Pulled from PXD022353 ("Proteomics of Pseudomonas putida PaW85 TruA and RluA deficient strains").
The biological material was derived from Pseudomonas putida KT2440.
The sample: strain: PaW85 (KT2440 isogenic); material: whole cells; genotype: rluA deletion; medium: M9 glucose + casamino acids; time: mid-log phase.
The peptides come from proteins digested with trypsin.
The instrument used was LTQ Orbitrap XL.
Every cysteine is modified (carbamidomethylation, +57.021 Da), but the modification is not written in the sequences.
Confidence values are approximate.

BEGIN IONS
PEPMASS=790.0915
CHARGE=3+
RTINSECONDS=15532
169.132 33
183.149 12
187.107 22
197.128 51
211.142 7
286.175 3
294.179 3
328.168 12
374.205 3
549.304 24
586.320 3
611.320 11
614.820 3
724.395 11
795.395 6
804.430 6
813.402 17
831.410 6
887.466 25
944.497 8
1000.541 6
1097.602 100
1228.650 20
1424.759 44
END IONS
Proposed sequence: SVVTQASSAIPVMPLYLSMVFK
Estimated confidence: 0.99
Molecular formula: C109H178N24O30S2; Calculated monoisotopic mass: 2367.2582 Da; Precursor mass error: -2.3 ppm; From protein: Enoyl-[acyl-carrier-protein] reductase [NADH] (fabV, Q88E33); Position in protein: 275-296; Observed mass: 2367.253 Da; Order not fixed by the main ion series: S1-V2, T4-A6, S7-A9, P11-V12, S18-M19, F21-K22
Assigned peaks: internal IP-28 183.15, b2 187.11, y3^2+ 197.13, internal IP 211.14, b3 286.18, y2 294.18, internal PVM 328.17, internal PLY 374.21, y9^2+ 549.30, b6 586.32, y5 611.32, y10^2+ 614.82, y6 724.40, b9-18 813.40, b9 831.41, y7 887.47, b10 944.50, y8 1000.54, y9 1097.60, y10 1228.65, y12 1424.76